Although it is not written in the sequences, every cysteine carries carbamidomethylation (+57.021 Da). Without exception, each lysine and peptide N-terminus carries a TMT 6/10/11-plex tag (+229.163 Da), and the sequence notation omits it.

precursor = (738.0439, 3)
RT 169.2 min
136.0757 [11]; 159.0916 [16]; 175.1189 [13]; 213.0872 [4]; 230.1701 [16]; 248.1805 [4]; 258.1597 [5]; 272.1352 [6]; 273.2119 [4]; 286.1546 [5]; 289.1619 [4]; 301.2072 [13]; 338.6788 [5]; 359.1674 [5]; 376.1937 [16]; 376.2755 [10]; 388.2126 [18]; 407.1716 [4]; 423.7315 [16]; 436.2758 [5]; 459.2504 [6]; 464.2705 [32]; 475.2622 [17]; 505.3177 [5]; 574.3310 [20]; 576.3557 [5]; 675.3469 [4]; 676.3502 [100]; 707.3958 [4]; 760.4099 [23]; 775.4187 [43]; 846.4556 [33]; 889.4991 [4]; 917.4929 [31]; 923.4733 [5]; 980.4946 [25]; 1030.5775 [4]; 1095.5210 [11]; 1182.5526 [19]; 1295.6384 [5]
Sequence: AYPDVAALSDGYWVVSNR
How sure: 99%
Elemental formula: C98[13C]4H151N24[15N]O30
Precursor mass error: -2.9 ppm
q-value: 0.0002
Organism: Homo sapiens
Measured neutral mass: 2211.110 Da
Peak annotations:
- 175.1189: y1
- 289.1619: y2
- 376.1937: y3
- 475.2622: y4
- 574.3310: y5
- 760.4099: y6
- 923.4733: y7
- 980.4946: y8
- 1095.5210: y9
- 1182.5526: y10
- 1295.6384: y11
- 301.2072: b1
- 464.2705: b2
- 676.3502: b4
- 775.4187: b5
- 846.4556: b6
- 917.4929: b7
- 1030.5775: b8
- 272.1352: y2-NH3
- 359.1674: y3-NH3
- 273.2119: a1
- 436.2758: a2
- 889.4991: a7
- 213.0872: int(PD)
- 258.1597: int(WV-CO)
- 286.1546: int(WV)
- 407.1716: int(GYW)
- 136.0757: immonium Y
- 159.0916: immonium W
- 230.1701: intact tag

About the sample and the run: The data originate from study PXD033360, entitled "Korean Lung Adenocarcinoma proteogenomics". Derived from Homo sapiens. Recorded for this sample: material: lung tissue; clinical group: never-smoker lung adenocarcinoma without EGFR or ALK alteration; extract: tryptic peptides, high-pH reversed-phase fraction, global proteome; fraction: 21. The sample was digested using trypsin. Recorded with HCD fragmentation (instrument: Q Exactive).